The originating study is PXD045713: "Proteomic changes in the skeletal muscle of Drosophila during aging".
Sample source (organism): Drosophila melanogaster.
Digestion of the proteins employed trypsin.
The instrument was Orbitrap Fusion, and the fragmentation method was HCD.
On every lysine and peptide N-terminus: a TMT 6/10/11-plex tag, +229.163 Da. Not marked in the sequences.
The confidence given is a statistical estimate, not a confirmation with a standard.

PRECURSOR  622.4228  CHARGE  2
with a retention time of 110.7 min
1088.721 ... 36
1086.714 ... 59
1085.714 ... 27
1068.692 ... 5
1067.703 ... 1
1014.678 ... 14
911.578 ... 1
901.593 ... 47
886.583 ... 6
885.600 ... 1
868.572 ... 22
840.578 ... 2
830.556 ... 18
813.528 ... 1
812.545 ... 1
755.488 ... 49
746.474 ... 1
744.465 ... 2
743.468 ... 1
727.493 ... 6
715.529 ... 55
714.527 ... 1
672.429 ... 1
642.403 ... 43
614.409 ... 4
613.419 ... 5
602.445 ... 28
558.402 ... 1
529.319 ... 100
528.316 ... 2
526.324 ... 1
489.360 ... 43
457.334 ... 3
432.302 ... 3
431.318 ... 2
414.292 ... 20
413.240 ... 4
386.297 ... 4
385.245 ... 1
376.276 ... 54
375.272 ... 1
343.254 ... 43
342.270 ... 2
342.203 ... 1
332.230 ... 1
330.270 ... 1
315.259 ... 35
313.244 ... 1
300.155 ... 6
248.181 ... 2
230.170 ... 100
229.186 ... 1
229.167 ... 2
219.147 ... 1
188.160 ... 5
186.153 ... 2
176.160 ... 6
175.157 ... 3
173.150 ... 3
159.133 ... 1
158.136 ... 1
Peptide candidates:
1. IADILLK	80%
2. IADLLLK	10%
3. IADIIIK	10%
I/L variants: identical fragment masses.
Neutral mass: 1242.831 Da
What each peak is (first sequence):
376.276	y(1)
489.360	y(2)
602.445	y(3)
715.529	y(4)
830.556	y(5)
901.593	y(6)
343.254	b(1)
414.292	b(2)
529.319	b(3)
642.403	b(4)
755.488	b(5)
868.572	b(6)
812.545	y(5)-H2O
813.528	y(5)-NH3
315.259	a(1)
386.297	a(2)
614.409	a(4)
727.493	a(5)
840.578	a(6)
613.419	parent-H2O^2
300.155	internal-ADI
342.203	internal-DIL
413.240	internal-ADIL
230.170	intact tag